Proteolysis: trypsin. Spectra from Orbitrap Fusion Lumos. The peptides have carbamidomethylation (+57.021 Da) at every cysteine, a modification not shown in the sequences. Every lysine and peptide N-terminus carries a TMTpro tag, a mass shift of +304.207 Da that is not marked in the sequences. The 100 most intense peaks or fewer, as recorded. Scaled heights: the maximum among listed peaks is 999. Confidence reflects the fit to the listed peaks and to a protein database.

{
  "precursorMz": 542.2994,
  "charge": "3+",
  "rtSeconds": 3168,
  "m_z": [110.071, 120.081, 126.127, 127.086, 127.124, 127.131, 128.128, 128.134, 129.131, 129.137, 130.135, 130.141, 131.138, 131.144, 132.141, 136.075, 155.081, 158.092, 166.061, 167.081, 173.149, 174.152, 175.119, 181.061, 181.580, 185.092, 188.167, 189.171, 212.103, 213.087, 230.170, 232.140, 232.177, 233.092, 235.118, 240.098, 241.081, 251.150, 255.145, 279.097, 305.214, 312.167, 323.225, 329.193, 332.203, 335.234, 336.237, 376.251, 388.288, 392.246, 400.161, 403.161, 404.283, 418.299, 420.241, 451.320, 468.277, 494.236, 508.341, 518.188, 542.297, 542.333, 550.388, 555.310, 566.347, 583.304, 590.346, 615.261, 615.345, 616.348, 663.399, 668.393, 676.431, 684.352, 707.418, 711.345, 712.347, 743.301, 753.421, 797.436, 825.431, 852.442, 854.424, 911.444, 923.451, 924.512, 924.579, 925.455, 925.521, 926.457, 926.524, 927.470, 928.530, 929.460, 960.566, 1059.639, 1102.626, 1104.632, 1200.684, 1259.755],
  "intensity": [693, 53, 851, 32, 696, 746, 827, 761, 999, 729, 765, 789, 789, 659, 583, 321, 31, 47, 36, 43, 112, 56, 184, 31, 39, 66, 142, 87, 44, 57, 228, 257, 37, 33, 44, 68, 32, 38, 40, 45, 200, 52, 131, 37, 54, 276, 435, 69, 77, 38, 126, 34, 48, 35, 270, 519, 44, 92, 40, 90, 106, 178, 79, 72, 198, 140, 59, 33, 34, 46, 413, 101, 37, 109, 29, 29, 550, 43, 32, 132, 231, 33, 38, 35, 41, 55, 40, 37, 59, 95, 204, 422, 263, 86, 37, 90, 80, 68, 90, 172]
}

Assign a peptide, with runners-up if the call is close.
N(deam)YELHPDK (prob. 99%)

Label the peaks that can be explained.
immonium H	110.071
tag reporter	126.127
tag reporter	127.124
tag reporter	127.131
tag reporter	128.128
tag reporter	128.134
tag reporter	129.131
tag reporter	129.137
tag reporter	130.135
tag reporter	130.141
tag reporter	131.138
tag reporter	131.144
tag reporter	132.141
immonium Y	136.075
tag ion	305.214
y3++	332.203
a1	392.246
b1	420.241
y1	451.320
precursor+++	542.297
a2	555.310
y2	566.347
b2	583.304
y3	663.399
a3	684.352
b3	712.347
a4	797.436
b4	825.431